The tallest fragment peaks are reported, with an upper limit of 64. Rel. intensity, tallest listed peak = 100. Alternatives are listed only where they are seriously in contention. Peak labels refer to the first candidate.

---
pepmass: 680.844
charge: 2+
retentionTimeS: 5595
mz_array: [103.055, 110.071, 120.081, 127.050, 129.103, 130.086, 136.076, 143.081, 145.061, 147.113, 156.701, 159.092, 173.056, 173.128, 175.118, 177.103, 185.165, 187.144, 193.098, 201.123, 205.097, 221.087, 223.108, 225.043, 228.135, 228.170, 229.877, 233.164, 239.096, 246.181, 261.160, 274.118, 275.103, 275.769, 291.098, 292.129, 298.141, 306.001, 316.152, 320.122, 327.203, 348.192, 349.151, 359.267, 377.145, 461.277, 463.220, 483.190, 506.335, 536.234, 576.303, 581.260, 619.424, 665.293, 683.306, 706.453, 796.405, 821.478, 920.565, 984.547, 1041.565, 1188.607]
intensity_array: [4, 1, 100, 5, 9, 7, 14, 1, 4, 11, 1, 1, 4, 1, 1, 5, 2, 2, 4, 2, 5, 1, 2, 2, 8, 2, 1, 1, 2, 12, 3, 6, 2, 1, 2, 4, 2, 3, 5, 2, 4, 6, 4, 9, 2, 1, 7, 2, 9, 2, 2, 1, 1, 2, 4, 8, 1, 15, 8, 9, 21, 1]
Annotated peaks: 147.11 y1; 246.18 y2; 359.27 y3; 506.34 y4; 619.42 y5; 706.45 y6; 821.48 y7; 984.55 y8; 1041.57 y9; 173.06 b2; 320.12 b3; 377.15 b4; 129.10 y1-H2O; 130.09 y1-NH3; 228.17 y2-H2O; 145.06 a2; 292.13 a3; 349.15 a4; 173.13 internal SL-CO; 177.10 internal GF-CO; 201.12 internal SL; 205.10 internal GF; 233.16 internal LF-CO; 261.16 internal LF; 298.14 internal DSL-H2O; 316.15 internal DSL; 348.19 internal SLF; 461.28 internal SLFI; 463.22 internal DSLF; 483.19 internal FGYD; 120.08 immonium F; 136.08 immonium Y
Possible peptides:
1. N[Deamidated]GFGYDSLFIVK: high
Share of listed intensity explained: 79%
Bonds covered: 10 of 11
From protein: Multifunctional fusion protein (rph, Q180F2)
Order not shown by the fragments: N1-G2

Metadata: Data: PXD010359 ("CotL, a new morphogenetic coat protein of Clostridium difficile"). The analysed material came from Clostridioides difficile 630. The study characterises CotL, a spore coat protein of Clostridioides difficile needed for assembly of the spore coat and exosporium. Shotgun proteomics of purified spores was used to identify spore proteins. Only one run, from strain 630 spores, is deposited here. Recorded for this sample: strain: 630; material: spores; extract: total spore proteins, urea 8 M. Protease for the digest: trypsin. Peptides were fragmented with HCD and the spectra were recorded on Q Exactive HF.